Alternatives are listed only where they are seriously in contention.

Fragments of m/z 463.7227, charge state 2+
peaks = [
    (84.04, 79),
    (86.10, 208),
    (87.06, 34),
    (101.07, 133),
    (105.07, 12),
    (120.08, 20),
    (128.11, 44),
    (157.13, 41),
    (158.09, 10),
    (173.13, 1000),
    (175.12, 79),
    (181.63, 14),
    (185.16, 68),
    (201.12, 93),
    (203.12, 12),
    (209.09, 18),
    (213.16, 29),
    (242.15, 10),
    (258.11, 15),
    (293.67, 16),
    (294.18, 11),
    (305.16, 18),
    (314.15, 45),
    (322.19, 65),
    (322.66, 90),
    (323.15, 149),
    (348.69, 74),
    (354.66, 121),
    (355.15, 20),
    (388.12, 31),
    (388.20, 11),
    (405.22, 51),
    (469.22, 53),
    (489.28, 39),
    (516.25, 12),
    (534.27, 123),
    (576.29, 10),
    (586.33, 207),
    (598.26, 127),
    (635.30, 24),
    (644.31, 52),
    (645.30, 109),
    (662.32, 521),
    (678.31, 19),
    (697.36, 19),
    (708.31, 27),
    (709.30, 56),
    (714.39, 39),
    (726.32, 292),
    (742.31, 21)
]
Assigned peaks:
y1 +R 175.12
y2 +F 322.19
y3 +M[Oxidation] 469.22
y4 +E 598.26
y5 +Q 726.32
b2 +SI 201.12
y1-NH3 158.09
y2-NH3 305.16
y3-CH4SO 405.22
y4-CH4SO 534.27
y5-CH4SO 662.32
y5-H2O 708.31
y5-NH3 709.30
y5-H2O^2 354.66
y5-NH3^2 355.15
a2 173.13
int(IQ) 242.15
int(QE) 258.11
immonium E-H2O 84.04
immonium L/I 86.10
immonium Q 101.07
immonium F 120.08
What it could be:
#1 SIQEM[Oxidation]FR, probability 0.99
Modifications: oxidation on M5
Chemical formula: C39H63N11O13S
Calculated monoisotopic mass: 925.4328 Da
Explained intensity: 71%
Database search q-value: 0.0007
Neutral mass: 925.431 Da
Termini: one end was not made by the enzyme
Residues the ladder does not order: S1-I2

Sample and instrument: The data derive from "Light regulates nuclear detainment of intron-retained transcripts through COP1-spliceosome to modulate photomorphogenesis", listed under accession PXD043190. The sample is from Arabidopsis thaliana. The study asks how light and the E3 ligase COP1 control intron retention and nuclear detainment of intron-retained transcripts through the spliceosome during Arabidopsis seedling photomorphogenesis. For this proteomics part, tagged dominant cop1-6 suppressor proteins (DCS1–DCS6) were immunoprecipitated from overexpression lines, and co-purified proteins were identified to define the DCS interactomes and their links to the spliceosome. Recorded for this sample: genotype: DCS2 overexpression (YFP tag); treatment: immunoprecipitation bait DCS2 (YFP tag). Protease for the digest: trypsin. Instrument = Orbitrap Fusion; fragmentation = HCD.